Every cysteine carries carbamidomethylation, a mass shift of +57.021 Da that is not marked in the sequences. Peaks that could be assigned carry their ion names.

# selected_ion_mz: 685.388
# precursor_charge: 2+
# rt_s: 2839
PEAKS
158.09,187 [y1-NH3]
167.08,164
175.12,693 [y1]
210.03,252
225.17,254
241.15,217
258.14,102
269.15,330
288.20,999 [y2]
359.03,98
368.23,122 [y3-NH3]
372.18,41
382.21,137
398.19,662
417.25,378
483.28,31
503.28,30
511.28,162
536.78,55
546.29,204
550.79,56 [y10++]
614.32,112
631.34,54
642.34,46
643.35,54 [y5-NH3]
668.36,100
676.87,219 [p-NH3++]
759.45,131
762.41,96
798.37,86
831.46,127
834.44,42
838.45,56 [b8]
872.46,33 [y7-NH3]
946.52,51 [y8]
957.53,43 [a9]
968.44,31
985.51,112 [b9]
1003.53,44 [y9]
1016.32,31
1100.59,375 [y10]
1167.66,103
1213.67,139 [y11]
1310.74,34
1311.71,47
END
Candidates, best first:
1) RIPGGQTQFPLR [secure]
Mods: none
Molecular formula: C61H100N20O16
Monoisotopic mass: 1368.7626 Da
Bonds covered: 8 of 11
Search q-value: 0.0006
Precursor neutral mass: 1368.761 Da
Order not fixed by the main ion series: G5-Q8

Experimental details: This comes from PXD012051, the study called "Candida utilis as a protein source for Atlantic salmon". Sample from Salmo salar. Conditions of this sample: material: blood plasma. Protein digestion was performed with trypsin. Data were collected on Q Exactive.